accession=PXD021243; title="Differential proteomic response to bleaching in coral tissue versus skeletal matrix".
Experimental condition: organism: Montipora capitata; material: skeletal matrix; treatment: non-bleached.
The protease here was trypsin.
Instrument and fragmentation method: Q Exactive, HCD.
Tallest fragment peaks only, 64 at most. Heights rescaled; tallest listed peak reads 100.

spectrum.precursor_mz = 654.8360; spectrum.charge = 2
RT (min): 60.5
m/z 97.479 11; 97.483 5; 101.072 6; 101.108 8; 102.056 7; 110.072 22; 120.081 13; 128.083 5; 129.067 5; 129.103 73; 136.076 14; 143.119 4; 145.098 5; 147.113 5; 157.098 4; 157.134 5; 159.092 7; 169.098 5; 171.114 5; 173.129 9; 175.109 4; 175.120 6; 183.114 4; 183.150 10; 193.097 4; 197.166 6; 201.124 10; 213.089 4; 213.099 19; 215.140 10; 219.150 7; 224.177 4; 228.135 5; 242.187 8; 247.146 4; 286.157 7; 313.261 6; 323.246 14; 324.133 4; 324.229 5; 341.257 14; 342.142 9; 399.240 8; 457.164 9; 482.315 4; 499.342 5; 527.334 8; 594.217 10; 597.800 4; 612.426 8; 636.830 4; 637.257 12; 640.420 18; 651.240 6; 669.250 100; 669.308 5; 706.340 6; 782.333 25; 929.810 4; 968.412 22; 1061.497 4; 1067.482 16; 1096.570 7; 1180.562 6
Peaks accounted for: a1 101.108 | Imm-E 102.056 | Imm-H 110.072 | Imm-W 159.092 | int. PD 213.089 | y2 213.099 | b2-H2O 224.177 | b2 242.187 | int. VW 286.157 | a3 313.261 | b3-H2O 323.246 | y3-H2O 324.133 | b3-NH3 324.229 | b3 341.257 | y3 342.142 | int. LVW 399.240 | a4 499.342 | b4 527.334 | int. PDDEH 594.217 | a5 612.426 | b5 640.420 | y6-H2O 651.240 | y6 669.250 | y7 782.333 | y8 968.412 | y9 1067.482 | b9 1096.570 | y10 1180.562
Possible peptides:
#1 KLVWIPDDEHG, probability 0.99
PTMs: none
Molecular formula: C60H89N15O18
Precursor mass error: +4.9 ppm
Matched intensity: 56%
Cleavages seen: 7 of 10
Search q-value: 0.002
Cleavage: one end was not made by the enzyme
Order taken from the database: P6-D8, H10-G11